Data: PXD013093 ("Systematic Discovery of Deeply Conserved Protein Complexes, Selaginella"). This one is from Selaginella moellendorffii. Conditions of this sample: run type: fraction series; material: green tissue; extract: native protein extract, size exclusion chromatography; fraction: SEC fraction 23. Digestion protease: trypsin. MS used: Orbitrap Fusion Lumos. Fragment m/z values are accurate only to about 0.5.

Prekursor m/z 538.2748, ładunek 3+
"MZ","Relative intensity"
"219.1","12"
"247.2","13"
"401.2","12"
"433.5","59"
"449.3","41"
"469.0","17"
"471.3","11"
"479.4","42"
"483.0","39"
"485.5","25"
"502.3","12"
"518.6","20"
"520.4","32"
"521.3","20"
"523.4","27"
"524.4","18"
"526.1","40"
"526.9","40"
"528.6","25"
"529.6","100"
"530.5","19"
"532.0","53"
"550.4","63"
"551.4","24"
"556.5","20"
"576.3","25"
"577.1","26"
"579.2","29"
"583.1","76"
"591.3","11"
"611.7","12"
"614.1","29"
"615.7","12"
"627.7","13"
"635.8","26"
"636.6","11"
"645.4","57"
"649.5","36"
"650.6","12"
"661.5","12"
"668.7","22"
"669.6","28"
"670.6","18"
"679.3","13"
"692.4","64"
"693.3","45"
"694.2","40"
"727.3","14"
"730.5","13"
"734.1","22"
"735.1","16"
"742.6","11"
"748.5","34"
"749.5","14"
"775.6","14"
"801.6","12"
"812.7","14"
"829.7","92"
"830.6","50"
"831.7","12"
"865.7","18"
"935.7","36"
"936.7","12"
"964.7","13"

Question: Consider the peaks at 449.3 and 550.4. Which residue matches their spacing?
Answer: The observed gap, 101.1, agrees with the residue mass of threonine (T), 101.0.

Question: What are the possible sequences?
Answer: KFPGLEEYVTGGGMK
Conf.: 99%

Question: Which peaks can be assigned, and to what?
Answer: 401.2: b(7)++, 449.3: y(5), 471.3: y(9)++, 483.0: b(8)++, 550.4: y(6), 551.4: y(6) 13C, 583.1: b(10)++, 611.7: b(11)++, 649.5: y(7), 650.6: y(7) 13C, 668.7: b(13)++, 669.6: y(13)++, 734.1: b(14)++ or y(14)-H2O++, 801.6: b(7), 812.7: y(8), 964.7: b(8)

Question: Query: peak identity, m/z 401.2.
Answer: What appears at m/z 401.2 is b(7)++, namely the first 7 residues (KFPGLEE), charge 2+.